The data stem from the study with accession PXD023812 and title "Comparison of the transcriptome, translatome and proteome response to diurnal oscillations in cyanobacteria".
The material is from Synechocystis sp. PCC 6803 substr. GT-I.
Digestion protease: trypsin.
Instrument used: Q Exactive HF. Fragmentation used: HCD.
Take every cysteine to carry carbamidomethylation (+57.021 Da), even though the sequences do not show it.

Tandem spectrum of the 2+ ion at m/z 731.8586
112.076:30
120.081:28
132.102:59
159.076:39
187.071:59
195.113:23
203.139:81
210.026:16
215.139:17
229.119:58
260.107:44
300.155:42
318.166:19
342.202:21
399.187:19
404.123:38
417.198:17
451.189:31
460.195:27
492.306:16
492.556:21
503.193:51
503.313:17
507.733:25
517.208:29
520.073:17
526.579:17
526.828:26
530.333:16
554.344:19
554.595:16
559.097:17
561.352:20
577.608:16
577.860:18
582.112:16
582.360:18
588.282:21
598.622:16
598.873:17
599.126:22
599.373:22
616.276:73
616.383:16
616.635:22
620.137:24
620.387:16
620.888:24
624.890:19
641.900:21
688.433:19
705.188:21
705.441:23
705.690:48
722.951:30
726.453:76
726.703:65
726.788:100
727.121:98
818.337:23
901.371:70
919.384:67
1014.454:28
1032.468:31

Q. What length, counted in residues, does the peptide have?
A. Number of residues: 13.

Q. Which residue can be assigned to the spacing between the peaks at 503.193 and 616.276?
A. The gap comes to 113.083. The residue that fits is leucine or isoleucine (L/I), residue mass 113.084.

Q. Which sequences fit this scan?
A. VCDQISDTILDAL
How sure: near certain, 99%

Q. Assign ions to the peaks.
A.
203.139 y2
616.276 b5
901.371 b8-H2O
919.384 b8
132.102 y1
503.193 b4
260.107 b2
300.155 y3-H2O
404.123 int(CDQ)
1032.468 b9
517.208 int(CDQI)
1014.454 b9-H2O
818.337 b7
342.202 int(ILD)
588.282 a5
318.166 y3
417.198 int(ISDT)

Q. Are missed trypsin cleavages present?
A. No missed sites.

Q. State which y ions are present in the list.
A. y1, y2 and y3.